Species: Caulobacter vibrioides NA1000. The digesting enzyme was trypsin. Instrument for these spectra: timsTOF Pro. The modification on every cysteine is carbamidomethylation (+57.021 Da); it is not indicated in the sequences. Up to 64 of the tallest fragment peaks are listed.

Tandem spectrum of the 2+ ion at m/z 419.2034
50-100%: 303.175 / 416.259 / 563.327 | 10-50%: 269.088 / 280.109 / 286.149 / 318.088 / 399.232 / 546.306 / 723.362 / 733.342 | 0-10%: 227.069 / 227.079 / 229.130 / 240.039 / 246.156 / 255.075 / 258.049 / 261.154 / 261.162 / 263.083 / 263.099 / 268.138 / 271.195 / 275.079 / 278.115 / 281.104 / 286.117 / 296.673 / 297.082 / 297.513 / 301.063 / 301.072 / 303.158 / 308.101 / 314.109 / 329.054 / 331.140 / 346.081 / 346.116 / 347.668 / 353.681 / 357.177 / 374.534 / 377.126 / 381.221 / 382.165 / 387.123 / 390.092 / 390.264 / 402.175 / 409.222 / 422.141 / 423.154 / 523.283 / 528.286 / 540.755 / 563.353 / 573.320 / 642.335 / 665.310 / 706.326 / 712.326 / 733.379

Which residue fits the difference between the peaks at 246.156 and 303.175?
The spacing comes out at 57.019. That corresponds to glycine (G), residue mass 57.021.

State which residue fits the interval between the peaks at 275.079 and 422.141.
The distance between the peaks is 147.062, which fits the residue mass of phenylalanine (F), 147.068.

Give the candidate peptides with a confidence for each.
#1 NCFIGAR, 99%

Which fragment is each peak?
y2-17 = 229.130; y2 = 246.156; b2-17 = 258.049; b2 = 275.079; y3-17 = 286.149; y3 = 303.175; y4-17 = 399.232; y4 = 416.259; b3 = 422.141; y5-17 = 546.306; y5 = 563.327; y6-17 = 706.326; y6 = 723.362